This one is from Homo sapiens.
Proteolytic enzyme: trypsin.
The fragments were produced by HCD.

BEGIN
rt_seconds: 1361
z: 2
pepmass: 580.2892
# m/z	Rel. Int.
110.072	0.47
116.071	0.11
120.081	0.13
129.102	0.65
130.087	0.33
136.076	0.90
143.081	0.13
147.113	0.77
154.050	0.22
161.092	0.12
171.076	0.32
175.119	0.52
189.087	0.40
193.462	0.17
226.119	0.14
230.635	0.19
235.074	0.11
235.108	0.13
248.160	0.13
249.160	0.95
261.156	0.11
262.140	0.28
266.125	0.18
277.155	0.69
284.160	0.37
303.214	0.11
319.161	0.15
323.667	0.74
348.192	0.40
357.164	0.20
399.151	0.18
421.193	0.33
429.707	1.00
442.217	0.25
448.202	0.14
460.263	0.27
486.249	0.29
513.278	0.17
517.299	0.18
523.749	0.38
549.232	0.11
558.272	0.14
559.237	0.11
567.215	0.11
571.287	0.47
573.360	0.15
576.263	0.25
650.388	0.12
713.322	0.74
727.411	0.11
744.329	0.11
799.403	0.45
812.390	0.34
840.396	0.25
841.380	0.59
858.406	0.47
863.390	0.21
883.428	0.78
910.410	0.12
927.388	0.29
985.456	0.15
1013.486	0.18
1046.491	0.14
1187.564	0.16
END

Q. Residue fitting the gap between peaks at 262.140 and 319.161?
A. The interval measures 57.021 and matches glycine (G), residue mass 57.021.

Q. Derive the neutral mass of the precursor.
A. First m/z − 1.00728, then × 2: 1158.564 Da.

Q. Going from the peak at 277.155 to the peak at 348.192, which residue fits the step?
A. A residue mass of 71.037, that of alanine (A), matches the observed gap of 71.037.

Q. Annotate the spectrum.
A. 110.072: imm H; 129.102: y1-H2O; 130.087: y1-NH3; 136.076: imm Y; 147.113: y1; 235.108: int YA; 249.160: a2; 262.140: y2; 266.125: int HQ; 277.155: b2; 319.161: y3; 348.192: b3; 357.164: y6^2; 442.217: y8^2; 448.202: y4; 523.749: y9^2; 559.237: y5-NH3; 571.287: precursor-H2O^2; 576.263: y5; 713.322: y6; 812.390: y7; 883.428: y8; 1046.491: y9

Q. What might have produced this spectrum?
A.
* LYAVHQEGN[Deamidated]K (99%)

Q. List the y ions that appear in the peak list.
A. y1, y2, y3, y4, y5, y6, y7, y8 and y9.

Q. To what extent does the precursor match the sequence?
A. Using the theoretical m/z of 580.2907, one obtains an error of -2.7 ppm.

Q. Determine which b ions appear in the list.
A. b2 and b3.